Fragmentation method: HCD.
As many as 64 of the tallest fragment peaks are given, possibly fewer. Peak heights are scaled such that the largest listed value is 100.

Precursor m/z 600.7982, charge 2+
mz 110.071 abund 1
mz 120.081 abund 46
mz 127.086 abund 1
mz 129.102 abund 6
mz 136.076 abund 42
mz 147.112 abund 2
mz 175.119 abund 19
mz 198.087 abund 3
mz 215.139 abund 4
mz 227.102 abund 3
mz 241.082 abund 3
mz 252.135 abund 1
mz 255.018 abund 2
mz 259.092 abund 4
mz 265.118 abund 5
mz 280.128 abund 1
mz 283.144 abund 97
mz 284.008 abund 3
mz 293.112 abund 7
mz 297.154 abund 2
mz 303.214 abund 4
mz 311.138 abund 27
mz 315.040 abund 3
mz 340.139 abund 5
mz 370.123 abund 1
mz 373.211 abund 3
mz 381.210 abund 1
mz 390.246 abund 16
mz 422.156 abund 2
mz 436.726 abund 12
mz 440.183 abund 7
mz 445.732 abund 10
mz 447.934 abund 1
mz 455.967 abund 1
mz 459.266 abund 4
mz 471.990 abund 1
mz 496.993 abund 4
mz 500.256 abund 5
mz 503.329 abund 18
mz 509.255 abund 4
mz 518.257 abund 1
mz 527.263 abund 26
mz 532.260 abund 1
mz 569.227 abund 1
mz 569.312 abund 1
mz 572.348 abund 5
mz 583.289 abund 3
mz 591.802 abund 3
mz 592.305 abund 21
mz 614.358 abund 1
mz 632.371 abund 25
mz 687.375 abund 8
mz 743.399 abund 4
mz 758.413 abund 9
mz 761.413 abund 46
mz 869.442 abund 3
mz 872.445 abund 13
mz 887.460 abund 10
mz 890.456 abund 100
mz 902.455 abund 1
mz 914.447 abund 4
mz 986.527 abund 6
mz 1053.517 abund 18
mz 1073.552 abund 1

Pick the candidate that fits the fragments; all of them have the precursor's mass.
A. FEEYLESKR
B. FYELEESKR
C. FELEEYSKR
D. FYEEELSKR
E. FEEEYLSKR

D fits best.

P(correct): 0.99
Labelled peaks: 120.081 = immonium F, 136.076 = immonium Y, 175.119 = y1, 241.082 = internal-EE-H2O, 259.092 = internal-EE, 265.118 = internal-YE-CO, 283.144 = a2, 293.112 = internal-YE, 303.214 = y2, 311.138 = b2, 381.210 = y6^2, 390.246 = y3, 422.156 = internal-YEE, 436.726 = y7-H2O^2, 440.183 = b3, 445.732 = y7^2, 503.329 = y4, 518.257 = y8-H2O^2, 527.263 = y8^2, 569.227 = b4, 614.358 = y5-H2O, 632.371 = y5, 743.399 = y6-H2O, 761.413 = y6, 872.445 = y7-H2O, 890.456 = y7, 1053.517 = y8